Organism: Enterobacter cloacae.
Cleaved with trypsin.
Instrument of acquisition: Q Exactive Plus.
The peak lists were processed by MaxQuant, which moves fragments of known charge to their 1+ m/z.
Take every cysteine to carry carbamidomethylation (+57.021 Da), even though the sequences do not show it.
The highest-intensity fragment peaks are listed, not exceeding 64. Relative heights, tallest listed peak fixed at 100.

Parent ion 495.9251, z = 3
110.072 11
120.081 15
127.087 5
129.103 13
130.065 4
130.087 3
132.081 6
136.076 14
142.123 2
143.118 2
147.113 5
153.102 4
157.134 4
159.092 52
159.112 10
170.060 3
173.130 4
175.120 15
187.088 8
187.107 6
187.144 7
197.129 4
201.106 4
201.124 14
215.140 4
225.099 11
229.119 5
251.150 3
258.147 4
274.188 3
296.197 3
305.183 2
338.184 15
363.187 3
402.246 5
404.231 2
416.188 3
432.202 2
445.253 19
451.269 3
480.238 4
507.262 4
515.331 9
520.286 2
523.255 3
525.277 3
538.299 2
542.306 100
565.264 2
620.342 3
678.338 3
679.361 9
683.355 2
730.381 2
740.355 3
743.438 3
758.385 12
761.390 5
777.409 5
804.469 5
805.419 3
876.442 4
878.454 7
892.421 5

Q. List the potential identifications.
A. SHLLSYGWPGNVR (confidence 99%)

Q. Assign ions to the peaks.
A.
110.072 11 H immonium
120.081 15 ?
127.087 5 ?
129.103 13 ?
130.065 4 ?
130.087 3 ?
132.081 6 ?
136.076 14 Y immonium
142.123 2 ?
143.118 2 ?
147.113 5 ?
153.102 4 ?
157.134 4 ?
159.092 52 W immonium
159.112 10 ?
170.060 3 ?
173.130 4 LS-CO internal
175.120 15 y1
187.088 8 ?
187.107 6 ?
187.144 7 ?
197.129 4 ?
201.106 4 ?
201.124 14 LS internal
215.140 4 ?
225.099 11 b2
229.119 5 ?
251.150 3 HL internal
258.147 4 ?
274.188 3 y2
296.197 3 ?
305.183 2 ?
338.184 15 b3
363.187 3 ?
402.246 5 ?
404.231 2 ?
416.188 3 ?
432.202 2 ?
445.253 19 y4
451.269 3 b4
480.238 4 ?
507.262 4 ?
515.331 9 ?
520.286 2 b5-H2O
523.255 3 ?
525.277 3 y5-NH3
538.299 2 b5
542.306 100 y5
565.264 2 ?
620.342 3 ?
678.338 3 ?
679.361 9 ?
683.355 2 b6-H2O
730.381 2 ?
740.355 3 ?
743.438 3 ?
758.385 12 b7
761.390 5 ?
777.409 5 ?
804.469 5 ?
805.419 3 ?
876.442 4 ?
878.454 7 ?
892.421 5 ?

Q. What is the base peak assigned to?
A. The m/z 542.306 peak is y5, meaning the last 5 residues (PGNVR), charge 1+.